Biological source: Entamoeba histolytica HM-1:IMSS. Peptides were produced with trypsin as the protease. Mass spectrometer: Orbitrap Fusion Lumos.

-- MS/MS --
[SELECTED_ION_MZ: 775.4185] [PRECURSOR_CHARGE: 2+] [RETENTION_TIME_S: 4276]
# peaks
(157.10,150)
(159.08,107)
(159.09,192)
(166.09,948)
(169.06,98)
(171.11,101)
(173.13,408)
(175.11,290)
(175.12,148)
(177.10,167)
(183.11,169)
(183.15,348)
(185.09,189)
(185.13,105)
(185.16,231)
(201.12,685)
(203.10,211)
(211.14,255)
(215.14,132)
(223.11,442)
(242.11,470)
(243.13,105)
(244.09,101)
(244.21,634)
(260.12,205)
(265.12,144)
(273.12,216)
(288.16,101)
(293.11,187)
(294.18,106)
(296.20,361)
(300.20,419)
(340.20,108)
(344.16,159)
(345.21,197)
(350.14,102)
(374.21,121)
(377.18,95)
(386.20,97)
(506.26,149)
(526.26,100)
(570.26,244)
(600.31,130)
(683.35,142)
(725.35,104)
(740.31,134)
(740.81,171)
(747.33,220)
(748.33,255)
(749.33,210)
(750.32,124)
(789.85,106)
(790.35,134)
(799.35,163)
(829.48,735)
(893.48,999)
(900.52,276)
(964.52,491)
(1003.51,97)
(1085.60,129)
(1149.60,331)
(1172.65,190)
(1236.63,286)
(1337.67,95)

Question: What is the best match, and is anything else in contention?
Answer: LSLSGQAPLIM[Oxidation]EFK
Posterior probability: 99%
Other contenders: none

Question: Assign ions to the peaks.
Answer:
y2 +FK 294.18
y4 +M[Oxidation]E 570.26
y5 +I 683.35
y7 +PL 893.48
y8 +A 964.52
y10 +GQ 1149.60
y11 +S 1236.63
b2 +LS 201.12
y4-CH4SO 506.26
y7-CH4SO 829.48
y8-CH4SO 900.52
y10-CH4SO 1085.60
b2-H2O 183.11
b3-H2O 296.20
a2 173.13
int SGQ 273.12
int SLS 288.16
int SGQA 344.16
int LIM[Oxidation] 374.21
int LSGQ 386.20
int PLIM[Oxidation]E 600.31

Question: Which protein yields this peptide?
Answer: DNA sliding clamp PCNA (EHI_128450, C4M9R9), residues 227 to 240.